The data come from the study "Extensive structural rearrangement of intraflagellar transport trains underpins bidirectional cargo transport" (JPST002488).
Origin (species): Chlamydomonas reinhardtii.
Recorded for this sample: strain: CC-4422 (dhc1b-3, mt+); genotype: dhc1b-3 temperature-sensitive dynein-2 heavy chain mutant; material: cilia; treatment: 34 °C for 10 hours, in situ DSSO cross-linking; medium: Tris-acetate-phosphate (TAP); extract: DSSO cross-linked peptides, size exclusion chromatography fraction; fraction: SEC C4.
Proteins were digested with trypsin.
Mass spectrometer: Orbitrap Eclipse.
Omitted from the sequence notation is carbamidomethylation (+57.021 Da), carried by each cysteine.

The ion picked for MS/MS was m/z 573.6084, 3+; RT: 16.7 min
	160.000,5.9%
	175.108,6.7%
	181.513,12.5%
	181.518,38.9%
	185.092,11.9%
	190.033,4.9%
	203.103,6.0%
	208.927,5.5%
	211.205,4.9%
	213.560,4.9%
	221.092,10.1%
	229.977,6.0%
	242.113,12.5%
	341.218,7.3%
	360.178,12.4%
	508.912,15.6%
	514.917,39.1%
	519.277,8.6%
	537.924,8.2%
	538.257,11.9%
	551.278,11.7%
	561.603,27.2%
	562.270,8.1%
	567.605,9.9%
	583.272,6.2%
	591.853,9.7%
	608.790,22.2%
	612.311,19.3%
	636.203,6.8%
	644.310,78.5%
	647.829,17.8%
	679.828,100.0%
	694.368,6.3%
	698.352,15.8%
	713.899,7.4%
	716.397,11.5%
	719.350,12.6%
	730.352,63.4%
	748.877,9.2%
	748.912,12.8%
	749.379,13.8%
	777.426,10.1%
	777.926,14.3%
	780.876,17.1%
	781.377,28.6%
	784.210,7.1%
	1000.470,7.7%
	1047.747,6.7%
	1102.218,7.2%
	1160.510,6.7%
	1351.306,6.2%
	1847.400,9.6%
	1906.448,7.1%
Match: ASTTAADRPEPTAGM[+15.9949]AR
Estimated probability: 90%
Elemental formula: C68H115N23O27S
Precursor mass error: -1.1 ppm
Bond coverage: 7 of 16
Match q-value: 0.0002
Neutral mass: 1717.803 Da
Order not shown by the fragments: A1-S2, R8-E10, P11-R17
Assigned peaks: {"175.11": "int(TT-CO)", "185.09": "int(TT-H2O)", "203.10": "int(TT)", "242.11": "b_3-H2O", "360.18": "y_7^2", "519.28": "y_10-CH4SO^2", "551.28": "y_10^2", "567.61": "precursor-H2O^3", "608.79": "y_11^2", "612.31": "y_12-CH4SO^2", "644.31": "y_12^2", "647.83": "y_13-CH4SO^2", "679.83": "y_13^2", "698.35": "y_14-CH4SO^2", "719.35": "y_7", "730.35": "y_14^2", "748.88": "y_15-CH4SO^2", "749.38": "y_15-CH4SO^2 isotope", "780.88": "y_15^2", "781.38": "y_15^2 isotope", "1000.47": "b_10"}